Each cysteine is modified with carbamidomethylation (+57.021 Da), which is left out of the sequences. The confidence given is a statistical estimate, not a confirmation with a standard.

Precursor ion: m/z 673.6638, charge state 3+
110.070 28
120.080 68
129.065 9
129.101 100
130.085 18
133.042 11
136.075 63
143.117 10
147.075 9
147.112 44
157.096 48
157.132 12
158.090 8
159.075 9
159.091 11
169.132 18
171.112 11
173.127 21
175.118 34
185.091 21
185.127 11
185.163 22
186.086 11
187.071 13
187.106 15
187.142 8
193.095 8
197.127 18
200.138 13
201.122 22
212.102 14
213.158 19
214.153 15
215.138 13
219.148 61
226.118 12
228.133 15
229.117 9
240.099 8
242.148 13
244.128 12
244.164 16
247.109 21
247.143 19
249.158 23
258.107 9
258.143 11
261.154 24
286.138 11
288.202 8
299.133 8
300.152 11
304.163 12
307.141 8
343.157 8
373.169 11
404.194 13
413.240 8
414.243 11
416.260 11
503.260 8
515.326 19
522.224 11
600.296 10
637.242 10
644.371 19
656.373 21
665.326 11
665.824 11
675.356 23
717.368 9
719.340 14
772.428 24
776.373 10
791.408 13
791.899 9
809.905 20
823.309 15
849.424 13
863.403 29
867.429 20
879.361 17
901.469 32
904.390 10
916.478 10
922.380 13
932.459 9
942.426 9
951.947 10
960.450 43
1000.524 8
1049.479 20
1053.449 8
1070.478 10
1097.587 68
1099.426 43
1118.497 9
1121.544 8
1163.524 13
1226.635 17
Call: VGEDGPTHEPVEQEVQIR 99%
Modified residues: none
Calculated monoisotopic mass: 2017.9705 Da
Precursor mass error: -0.5 ppm
Bond coverage: 14 of 17
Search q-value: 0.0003
Peak annotations: 175.118 -> y1+, 288.202 -> y2+, 416.260 -> y3+, 515.326 -> y4+, 644.371 -> y5+, 772.428 -> y6+, 901.469 -> y7+, 1000.524 -> y8+, 1097.587 -> y9+, 1226.635 -> y10+, 809.905 -> y14++, 867.429 -> y15++, 960.450 -> y17++, 157.096 -> b2+, 286.138 -> b3+, 922.380 -> b9+, 1118.497 -> b11+, 158.090 -> y1-NH3+, 951.947 -> y17-NH3++, 904.390 -> b9-H2O+, 129.101 -> a2+, 258.143 -> a3+, 110.070 -> immonium H

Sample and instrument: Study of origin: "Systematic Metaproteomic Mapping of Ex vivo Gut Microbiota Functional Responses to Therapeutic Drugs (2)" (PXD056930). The digesting enzyme was trypsin. Instrument: Orbitrap Exploris 480; fragmentation: HCD.